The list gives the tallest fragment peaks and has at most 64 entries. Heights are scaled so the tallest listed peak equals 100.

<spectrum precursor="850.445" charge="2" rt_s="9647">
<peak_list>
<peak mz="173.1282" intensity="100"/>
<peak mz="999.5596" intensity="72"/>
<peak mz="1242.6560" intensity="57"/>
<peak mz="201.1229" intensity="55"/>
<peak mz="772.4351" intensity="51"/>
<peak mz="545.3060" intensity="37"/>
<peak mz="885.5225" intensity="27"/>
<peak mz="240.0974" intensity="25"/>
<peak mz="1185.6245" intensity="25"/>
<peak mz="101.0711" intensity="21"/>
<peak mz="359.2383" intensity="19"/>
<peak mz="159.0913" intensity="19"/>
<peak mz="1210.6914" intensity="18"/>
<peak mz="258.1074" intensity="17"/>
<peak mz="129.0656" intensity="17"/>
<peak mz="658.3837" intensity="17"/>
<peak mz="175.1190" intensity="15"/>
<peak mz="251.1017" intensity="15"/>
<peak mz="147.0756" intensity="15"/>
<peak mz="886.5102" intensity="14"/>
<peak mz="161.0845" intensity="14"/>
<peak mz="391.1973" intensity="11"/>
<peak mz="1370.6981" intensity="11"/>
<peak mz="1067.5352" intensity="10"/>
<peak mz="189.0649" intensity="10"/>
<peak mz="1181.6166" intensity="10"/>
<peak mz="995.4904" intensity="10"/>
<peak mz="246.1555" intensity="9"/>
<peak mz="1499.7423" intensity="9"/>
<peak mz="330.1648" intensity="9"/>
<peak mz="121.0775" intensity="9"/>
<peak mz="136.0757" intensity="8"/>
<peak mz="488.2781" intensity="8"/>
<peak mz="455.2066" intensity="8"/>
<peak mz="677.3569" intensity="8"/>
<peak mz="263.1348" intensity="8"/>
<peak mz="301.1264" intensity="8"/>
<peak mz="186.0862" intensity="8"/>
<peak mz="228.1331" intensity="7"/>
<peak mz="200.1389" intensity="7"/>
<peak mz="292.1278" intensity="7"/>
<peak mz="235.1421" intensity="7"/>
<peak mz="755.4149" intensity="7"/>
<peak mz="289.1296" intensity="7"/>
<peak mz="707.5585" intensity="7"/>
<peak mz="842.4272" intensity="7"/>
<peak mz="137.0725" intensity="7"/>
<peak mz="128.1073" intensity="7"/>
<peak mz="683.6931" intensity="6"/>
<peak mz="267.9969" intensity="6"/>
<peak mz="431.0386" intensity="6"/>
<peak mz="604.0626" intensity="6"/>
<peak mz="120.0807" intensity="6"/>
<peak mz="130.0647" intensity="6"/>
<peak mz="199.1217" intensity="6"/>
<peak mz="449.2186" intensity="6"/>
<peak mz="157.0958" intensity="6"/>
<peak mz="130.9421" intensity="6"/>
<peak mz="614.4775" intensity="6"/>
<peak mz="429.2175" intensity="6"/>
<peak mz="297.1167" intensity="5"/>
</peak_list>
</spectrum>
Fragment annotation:
- 101.0711: immonium Q
- 159.0913: immonium W
- 173.1282: a2
- 175.1190: y1
- 186.0862: internal QG
- 200.1389: internal NL-CO
- 201.1229: b2
- 228.1331: internal NL
- 240.0974: internal EQ-H2O
- 246.1555: y2
- 258.1074: internal EQ
- 301.1264: internal WN
- 330.1648: b3
- 359.2383: y3
- 488.2781: y4
- 545.3060: y5
- 658.3837: y6
- 677.3569: y12-NH3++
- 755.4149: y7-NH3
- 772.4351: y7
- 885.5225: y8
- 999.5596: y9
- 1185.6245: y10
- 1242.6560: y11
- 1370.6981: y12
- 1499.7423: y13
Shortlist: {"SIEQGWNLNLGELAR": "99%"}
Molecular formula: C74H118N22O24
Monoisotopic mass: 1698.8689 Da
Cleavages seen: 13 of 14
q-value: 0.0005
Order taken from the database: S1-I2

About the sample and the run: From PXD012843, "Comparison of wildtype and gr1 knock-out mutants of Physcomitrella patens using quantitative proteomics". Species sampled: Physcomitrium patens. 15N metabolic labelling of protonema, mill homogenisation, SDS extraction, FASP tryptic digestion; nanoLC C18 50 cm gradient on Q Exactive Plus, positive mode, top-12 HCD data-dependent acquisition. Recorded for this sample: material: protonema; treatment: high light; time: 1 h; mixed genotypes: wild type background (plastid roGFP2 sensor line) and gr1 knockout. The sample was digested using trypsin. Fragmentation was carried out by HCD.